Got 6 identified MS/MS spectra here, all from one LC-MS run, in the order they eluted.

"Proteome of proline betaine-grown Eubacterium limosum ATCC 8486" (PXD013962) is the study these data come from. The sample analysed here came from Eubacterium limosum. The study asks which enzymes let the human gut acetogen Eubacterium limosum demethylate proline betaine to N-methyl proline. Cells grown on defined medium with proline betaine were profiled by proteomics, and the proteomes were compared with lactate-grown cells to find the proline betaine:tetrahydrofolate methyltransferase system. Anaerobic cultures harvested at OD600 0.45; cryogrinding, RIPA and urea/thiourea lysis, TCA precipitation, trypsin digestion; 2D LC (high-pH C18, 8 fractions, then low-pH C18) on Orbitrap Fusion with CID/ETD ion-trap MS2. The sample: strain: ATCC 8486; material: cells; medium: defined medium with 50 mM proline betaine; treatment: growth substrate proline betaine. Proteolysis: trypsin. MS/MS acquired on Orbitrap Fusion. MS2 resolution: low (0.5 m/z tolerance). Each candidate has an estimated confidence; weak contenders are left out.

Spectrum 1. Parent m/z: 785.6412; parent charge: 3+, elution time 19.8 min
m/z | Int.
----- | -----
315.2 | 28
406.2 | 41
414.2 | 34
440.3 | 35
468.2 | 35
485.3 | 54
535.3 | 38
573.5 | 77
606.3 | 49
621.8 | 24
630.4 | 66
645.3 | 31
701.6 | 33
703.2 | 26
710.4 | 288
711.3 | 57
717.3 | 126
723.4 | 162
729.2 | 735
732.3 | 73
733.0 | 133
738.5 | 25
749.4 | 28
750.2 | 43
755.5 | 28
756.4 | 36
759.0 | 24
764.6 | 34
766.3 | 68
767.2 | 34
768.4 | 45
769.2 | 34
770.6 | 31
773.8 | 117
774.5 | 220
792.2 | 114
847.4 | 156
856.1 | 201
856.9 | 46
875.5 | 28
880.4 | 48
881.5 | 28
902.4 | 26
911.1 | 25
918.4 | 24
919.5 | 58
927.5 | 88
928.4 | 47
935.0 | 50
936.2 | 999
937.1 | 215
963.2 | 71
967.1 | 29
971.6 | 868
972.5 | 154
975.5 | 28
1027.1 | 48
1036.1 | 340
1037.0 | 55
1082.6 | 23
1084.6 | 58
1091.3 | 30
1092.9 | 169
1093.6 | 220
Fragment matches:
406.2	y3
535.3	y4
606.3	y5
766.3	y6
880.4	y7
573.5	y9++
630.4	y10++
710.4	y11++
792.2	y12++
856.1	y13++
936.2	y14++
971.6	y15++
1036.1	y16++
1092.9	y17++
414.2	b4
485.3	b5
645.3	b6
875.5	b14++
975.5	b16++
756.4	b7-NH3
918.4	b8-H2O
729.2	y17+++ or b12-H2O++
767.2	y6 iso1
881.5	y7 iso1
Candidate sequences:
1. GLNEAC[+57.0215]QYC[+57.0215]NHQNC[+57.0215]AEC[+57.0215]AR 0.99

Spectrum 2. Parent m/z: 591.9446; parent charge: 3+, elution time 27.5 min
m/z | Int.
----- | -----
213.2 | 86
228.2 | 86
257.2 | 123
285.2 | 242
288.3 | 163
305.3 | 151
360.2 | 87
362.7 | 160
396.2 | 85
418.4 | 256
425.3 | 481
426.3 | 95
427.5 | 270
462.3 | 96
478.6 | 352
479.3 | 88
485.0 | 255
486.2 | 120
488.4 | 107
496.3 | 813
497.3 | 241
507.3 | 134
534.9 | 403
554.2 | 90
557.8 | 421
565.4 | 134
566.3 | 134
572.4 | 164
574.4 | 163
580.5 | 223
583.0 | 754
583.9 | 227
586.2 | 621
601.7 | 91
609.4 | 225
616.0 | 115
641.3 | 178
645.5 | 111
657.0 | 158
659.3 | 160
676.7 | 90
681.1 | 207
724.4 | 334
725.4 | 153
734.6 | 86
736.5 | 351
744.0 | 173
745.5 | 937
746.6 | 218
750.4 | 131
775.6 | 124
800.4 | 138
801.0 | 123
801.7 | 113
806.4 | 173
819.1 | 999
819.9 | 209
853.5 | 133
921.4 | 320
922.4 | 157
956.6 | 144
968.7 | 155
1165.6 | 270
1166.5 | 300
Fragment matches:
288.3	y2
425.3	y3
213.2	y3++
496.3	y4
609.4	y5
305.3	y5++
724.4	y6
853.5	y7
427.5	y7++
485.0	y8++
601.7	y10++
645.5	y11++
681.1	y12++
745.5	y13++
819.1	y14++
285.2	b2
659.3	b6
806.4	b7
921.4	b8
1165.6	b10
583.0	b10++
744.0	b13++
800.4	b14++
479.3	y4-NH3
418.4	y7-H2O++
736.5	y13-H2O++
396.2	b3-H2O
554.2	b5-H2O
641.3	b6-H2O
574.4	b10-H2O++
257.2	a2
586.2	precursor-H2O+++
426.3	y3 iso1
497.3	y4 iso1
725.4	y6 iso1
922.4	b8 iso1
Candidate sequences:
1. HFEASSFDEDIAHLR 0.99

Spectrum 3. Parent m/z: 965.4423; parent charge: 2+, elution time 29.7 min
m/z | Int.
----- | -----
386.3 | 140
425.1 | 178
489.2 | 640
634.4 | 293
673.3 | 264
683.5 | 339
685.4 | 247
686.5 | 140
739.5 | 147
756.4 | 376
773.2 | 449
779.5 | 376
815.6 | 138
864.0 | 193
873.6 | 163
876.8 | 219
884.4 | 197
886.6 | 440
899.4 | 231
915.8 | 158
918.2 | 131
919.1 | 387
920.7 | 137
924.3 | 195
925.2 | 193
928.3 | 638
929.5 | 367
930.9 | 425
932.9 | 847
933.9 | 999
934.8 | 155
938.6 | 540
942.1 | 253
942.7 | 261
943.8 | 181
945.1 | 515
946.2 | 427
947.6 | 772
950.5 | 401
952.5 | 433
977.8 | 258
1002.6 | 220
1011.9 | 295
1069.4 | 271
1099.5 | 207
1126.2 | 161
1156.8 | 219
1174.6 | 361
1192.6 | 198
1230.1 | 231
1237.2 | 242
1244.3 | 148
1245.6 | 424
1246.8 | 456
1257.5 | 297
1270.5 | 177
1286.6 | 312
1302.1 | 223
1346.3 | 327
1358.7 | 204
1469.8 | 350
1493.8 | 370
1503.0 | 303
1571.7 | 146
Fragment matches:
489.2	y4
673.3	y6
873.6	y8
1002.6	y9
1174.6	y11
1245.6	y12
1358.7	y13
685.4	b6
756.4	b7
928.3	b9
1257.5	b12
686.5	b6 iso1
Candidate sequences:
1. DAEQQIADGEAELAEGQR 0.90

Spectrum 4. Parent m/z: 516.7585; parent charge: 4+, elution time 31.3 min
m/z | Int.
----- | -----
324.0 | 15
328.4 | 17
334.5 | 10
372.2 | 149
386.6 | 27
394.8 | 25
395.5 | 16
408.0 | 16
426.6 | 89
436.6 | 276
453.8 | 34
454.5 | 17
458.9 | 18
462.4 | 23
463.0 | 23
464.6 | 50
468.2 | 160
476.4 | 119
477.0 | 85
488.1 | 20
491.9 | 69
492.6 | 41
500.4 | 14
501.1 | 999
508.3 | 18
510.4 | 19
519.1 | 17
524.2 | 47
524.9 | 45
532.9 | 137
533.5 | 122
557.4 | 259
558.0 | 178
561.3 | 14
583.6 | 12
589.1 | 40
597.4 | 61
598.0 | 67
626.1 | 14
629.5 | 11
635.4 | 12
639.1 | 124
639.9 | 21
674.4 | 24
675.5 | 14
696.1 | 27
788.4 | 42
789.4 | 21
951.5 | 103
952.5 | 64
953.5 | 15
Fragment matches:
436.6	y8++
501.1	y9++
557.4	y10++
372.2	y10+++
639.1	y11++
426.6	y11+++
696.1	y12++
674.4	b5
788.4	b6
394.8	b6++
951.5	b7
476.4	b7++
532.9	b8++
597.4	b9++
789.4	b6 iso1
952.5	b7 iso1
Candidate sequences:
1. LHYFLNYIEGSMHVGQR 0.99

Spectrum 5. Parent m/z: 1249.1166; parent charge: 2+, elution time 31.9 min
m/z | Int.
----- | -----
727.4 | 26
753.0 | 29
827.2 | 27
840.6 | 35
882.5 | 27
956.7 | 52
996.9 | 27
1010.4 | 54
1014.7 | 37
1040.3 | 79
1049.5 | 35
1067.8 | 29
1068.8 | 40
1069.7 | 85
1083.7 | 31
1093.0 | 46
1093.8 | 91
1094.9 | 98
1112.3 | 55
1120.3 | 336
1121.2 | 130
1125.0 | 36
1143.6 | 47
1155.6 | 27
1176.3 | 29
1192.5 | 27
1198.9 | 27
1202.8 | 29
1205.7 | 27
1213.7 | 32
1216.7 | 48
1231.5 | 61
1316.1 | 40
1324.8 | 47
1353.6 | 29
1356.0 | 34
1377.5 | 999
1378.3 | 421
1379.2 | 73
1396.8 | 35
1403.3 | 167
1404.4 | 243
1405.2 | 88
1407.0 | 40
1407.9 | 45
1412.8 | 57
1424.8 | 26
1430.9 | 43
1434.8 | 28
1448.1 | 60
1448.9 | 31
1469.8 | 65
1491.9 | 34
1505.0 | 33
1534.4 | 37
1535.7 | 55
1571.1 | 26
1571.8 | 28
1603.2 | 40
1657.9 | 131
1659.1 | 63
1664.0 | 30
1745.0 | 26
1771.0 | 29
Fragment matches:
882.5	y7
1155.6	y10
1469.8	y14
1657.9	y16
1771.0	y17
727.4	b6
840.6	b7
1745.0	b17
1010.4	b9-H2O
1067.8	b10-H2O
1324.8	b13-H2O
1659.1	y16 iso1
Candidate sequences:
1. LNQEIEISTGGISSSVETYDNIK 0.90

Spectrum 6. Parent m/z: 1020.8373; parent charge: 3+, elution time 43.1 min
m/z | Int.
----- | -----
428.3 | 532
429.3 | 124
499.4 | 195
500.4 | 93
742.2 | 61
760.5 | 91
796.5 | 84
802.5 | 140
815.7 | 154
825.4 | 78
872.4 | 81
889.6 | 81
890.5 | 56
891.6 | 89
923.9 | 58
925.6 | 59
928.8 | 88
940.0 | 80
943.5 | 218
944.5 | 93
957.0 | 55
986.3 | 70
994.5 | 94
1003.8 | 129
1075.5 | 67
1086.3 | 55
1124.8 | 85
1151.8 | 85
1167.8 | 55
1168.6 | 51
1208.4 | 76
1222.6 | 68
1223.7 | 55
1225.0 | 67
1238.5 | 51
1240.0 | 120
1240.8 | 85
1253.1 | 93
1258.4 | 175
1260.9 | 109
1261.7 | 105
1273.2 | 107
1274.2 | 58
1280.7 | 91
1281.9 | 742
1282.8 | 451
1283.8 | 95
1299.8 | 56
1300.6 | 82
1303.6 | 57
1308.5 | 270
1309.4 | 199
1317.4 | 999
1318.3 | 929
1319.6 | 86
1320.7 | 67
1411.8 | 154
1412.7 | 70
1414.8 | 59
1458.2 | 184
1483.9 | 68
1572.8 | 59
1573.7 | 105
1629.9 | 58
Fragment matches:
428.3	y4
499.4	y5
760.5	y7
889.6	y8
1075.5	y10
825.4	y15++
1225.0	y22++
796.5	b8
1167.8	b11
1280.7	b12
1411.8	b13
742.2	b14++
1629.9	b15
815.7	b15++
1208.4	b22++
1281.9	b23++
1317.4	b24++
943.5	y9-NH3
1300.6	y12-H2O
1414.8	y13-NH3
872.4	y8-NH3 or b16++
429.3	y4 iso1
890.5	y8 iso1
944.5	y9-NH3 iso1
1168.6	b11 iso1
1412.7	b13 iso1
Candidate sequences:
1. ILGEAQALQDQLMAM[+15.9949]IDQDAENFAPLAK 0.85